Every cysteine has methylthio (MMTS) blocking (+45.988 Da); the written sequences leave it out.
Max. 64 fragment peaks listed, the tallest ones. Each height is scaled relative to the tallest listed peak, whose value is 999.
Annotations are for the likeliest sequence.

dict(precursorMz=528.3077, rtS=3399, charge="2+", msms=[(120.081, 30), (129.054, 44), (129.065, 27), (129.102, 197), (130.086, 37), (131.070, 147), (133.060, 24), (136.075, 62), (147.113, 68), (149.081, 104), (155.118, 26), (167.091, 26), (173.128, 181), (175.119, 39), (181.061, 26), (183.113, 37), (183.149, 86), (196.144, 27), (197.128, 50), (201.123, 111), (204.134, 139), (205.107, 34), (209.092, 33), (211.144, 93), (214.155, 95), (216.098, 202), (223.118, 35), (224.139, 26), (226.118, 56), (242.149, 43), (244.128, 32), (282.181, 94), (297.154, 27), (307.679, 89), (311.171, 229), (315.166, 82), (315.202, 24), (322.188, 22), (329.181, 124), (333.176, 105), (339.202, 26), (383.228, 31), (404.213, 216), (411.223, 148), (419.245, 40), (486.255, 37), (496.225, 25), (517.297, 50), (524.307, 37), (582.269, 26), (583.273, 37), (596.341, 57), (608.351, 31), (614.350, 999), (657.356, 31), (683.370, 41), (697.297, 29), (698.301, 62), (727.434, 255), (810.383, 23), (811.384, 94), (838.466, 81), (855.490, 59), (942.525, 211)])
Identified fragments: 147.113 (y1 +K); 204.134 (y2 +G); 333.176 (y3 +E); 404.213 (y4 +A); 517.297 (y5 +L); 614.350 (y6 +P); 307.679 (y6²⁺); 727.434 (y7 +L); 855.490 (y8 +Q); 942.525 (y9 +S); 201.123 (b2 +IS); 329.181 (b3 +Q); 129.102 (y1-H2O); 130.086 (y1-NH3); 315.166 (y3-H2O); 596.341 (y6-H2O); 838.466 (y8-NH3); 419.245 (y8-H2O²⁺); 183.113 (b2-H2O); 311.171 (b3-H2O); 173.128 (a2); 183.149 (internal LP-CO); 211.144 (internal LP); 214.155 (internal QL-CO); 216.098 (internal SQ); 242.149 (internal QL); 282.181 (internal PLA); 339.202 (internal QLP); 411.223 (internal PLAE)
Likeliest peptide: ISQLPLAEGK
ID confidence: firm, 99%
PTMs: none
Monoisotopic mass: 1054.6023 Da
Error: -1.3 ppm
Explained intensity: 74%
Cleavages seen: 9 of 9
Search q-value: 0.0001
Protein: Adenosine kinase (AXG93_48s1130, A0A176VX86)
Neutral mass: 1054.601 Da
Residues whose order the peaks leave open: none

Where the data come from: Biological source: Marchantia polymorpha. Digested with trypsin. Data were collected with HCD fragmentation on Orbitrap Exploris 480.